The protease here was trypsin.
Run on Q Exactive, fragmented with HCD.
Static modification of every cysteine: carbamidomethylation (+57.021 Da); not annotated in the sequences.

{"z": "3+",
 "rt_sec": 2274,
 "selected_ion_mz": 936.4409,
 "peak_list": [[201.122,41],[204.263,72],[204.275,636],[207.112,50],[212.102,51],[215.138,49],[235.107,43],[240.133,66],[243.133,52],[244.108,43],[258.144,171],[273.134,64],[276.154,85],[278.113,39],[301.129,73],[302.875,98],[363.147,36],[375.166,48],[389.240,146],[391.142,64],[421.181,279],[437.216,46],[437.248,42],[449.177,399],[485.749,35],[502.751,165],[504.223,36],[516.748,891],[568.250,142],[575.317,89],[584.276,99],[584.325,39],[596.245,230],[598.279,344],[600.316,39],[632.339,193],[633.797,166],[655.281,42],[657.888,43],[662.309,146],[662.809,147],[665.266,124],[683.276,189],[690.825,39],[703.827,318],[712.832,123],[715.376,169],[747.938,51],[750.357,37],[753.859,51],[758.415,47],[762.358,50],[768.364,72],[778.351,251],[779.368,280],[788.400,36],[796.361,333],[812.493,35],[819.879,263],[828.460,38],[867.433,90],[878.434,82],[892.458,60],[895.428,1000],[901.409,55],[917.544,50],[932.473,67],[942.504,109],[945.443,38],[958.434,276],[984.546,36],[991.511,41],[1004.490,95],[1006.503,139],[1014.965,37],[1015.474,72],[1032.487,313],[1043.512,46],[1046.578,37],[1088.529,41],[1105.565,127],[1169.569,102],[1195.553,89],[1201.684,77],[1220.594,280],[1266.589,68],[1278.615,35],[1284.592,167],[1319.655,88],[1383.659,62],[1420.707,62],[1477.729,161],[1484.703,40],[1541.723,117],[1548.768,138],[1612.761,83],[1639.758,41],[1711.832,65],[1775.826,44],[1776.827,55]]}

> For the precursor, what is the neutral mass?
2806.301 Da = 3 × (m/z − 1.00728).

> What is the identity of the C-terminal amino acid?
Lysine, i.e. K.

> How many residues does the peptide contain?
It has 24 residues.

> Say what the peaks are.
[(201.122, "SL internal"), (207.112, "FS-CO internal"), (215.138, "LE-CO internal"), (235.107, "FS internal"), (243.133, "LE internal"), (244.108, "GW internal"), (258.144, "y2-H2O"), (273.134, "HY-CO internal"), (276.154, "y2"), (278.113, "YN internal"), (301.129, "HY internal"), (375.166, "NIM(+15.99) internal"), (389.240, "y3"), (391.142, "M(+15.99)GW internal"), (421.181, "a4"), (437.248, "SLVH internal"), (449.177, "b4"), (504.223, "IM(+15.99)GW internal"), (516.748, "b9++"), (568.250, "a5"), (575.317, "y4"), (596.245, "b5"), (598.279, "b10++"), (632.339, "y5"), (633.797, "b11++"), (655.281, "a6"), (662.309, "b12++"), (662.809, "b12++ iso1"), (665.266, "b6-H2O"), (683.276, "b6"), (703.827, "b13-H2O++"), (712.832, "b13++"), (715.376, "y6-CH4SO"), (753.859, "b14-NH3++"), (768.364, "a7"), (778.351, "b7-H2O"), (779.368, "y6"), (796.361, "b7"), (819.879, "b15++"), (828.460, "y7-CH4SO"), (867.433, "a8"), (892.458, "y7"), (895.428, "b8"), (901.409, "b16++"), (942.504, "y8-CH4SO"), (958.434, "b17++"), (1004.490, "a9"), (1006.503, "y8"), (1014.965, "b18++"), (1015.474, "b18++ iso1"), (1032.487, "b9"), (1105.565, "y9-CH4SO"), (1169.569, "y9"), (1195.553, "b10"), (1220.594, "y10-CH4SO"), (1266.589, "b11"), (1284.592, "y10"), (1319.655, "y11-CH4SO"), (1383.659, "y11"), (1420.707, "y12-CH4SO"), (1477.729, "y13-CH4SO"), (1484.703, "y12"), (1541.723, "y13"), (1548.768, "y14-CH4SO"), (1612.761, "y14"), (1711.832, "y15-CH4SO"), (1775.826, "y15"), (1776.827, "y15 iso1")]

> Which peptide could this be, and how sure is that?
(-17.03)-QEAHFSLVHYAGTVDYNIM(+15.99)GWLEK, very strong, 99%

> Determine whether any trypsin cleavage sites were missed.
None were missed.

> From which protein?
Myosin-6 (Myh6, Q02566), residues 574 to 597.